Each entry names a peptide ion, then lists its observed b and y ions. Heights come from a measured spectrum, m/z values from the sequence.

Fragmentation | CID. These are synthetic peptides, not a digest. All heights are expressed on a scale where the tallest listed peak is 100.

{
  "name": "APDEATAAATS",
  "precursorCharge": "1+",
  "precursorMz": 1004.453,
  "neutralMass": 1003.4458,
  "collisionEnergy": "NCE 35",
  "mz_array": [413.17,484.20,585.25,656.29,721.34,727.33,798.36,899.41,933.42],
  "intensity_array": [20,4,11,27,2,57,100,90,2],
  "annotation": ["b(4)","b(5)","b(6)","b(7)","y(8)","b(8)","b(9)","b(10)","y(10)"]
}

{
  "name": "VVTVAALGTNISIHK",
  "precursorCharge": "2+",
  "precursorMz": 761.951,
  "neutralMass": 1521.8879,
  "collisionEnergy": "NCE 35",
  "mz_array": [284.17,300.19,397.26,399.26,435.25,470.30,484.29,527.31,541.33,562.82,597.37,612.36,654.42,662.88,688.90,711.41,712.42,812.46,869.48,926.53,982.57,1039.61,1053.61,1124.64,1126.65,1223.71,1239.73,1324.76,1376.79],
  "intensity_array": [7,2,5,1,1,5,19,2,10,1,9,9,12,26,2,15,4,22,100,4,35,19,36,26,4,3,3,4,12],
  "annotation": ["y(2)","b(3)","y(3)","b(4)","y(8)²⁺","b(5)","y(4)","y(10)²⁺","b(6)","y(11)²⁺","y(5)","y(12)²⁺","b(7)","y(13)²⁺","b(14)²⁺","y(6)","y(14)²⁺","y(7)","y(8)","b(10)","y(9)","b(11)","y(10)","y(11)","b(12)","y(12)","b(13)","y(13)","b(14)"]
}

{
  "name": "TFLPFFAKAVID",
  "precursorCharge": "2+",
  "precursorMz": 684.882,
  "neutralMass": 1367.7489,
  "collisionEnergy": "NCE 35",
  "mz_array": [247.13,249.12,362.21,382.22,417.23,455.76,459.26,476.77,504.28,512.29,545.33,560.82,561.82,606.33,616.37,618.36,634.36,753.40,763.43,824.43,910.50,952.53,1007.56,1023.57,1120.64,1122.63,1235.72],
  "intensity_array": [12,18,18,3,2,3,2,2,30,4,6,45,33,13,7,83,8,10,6,10,4,4,100,5,11,55,1],
  "annotation": ["y(2)","b(2)","b(3)","y(7)²⁺","y(4)","y(8)²⁺","b(4)","b(8)²⁺","y(9)²⁺","b(9)²⁺","y(5)","y(10)²⁺","b(10)²⁺","b(5)","y(6)","b(11)²⁺","y(11)²⁺","b(6)","y(7)","b(7)","y(8)","b(8)","y(9)","b(9)","y(10)","b(10)","b(11)"]
}

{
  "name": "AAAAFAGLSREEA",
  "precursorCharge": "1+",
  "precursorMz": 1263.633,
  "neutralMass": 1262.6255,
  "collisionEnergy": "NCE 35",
  "mz_array": [432.22,503.26,504.24,560.28,591.27,673.37,704.36,760.40,761.38,832.42,916.50,979.48,1045.54,1050.52,1121.56,1174.59,1192.60],
  "intensity_array": [2,3,3,4,3,6,2,2,7,9,27,6,26,7,10,97,100],
  "annotation": ["b(5)","b(6)","y(4)","b(7)","y(5)","b(8)","y(6)","b(9)","y(7)","y(8)","b(10)","y(9)","b(11)","y(10)","y(11)","b(12)","y(12)"]
}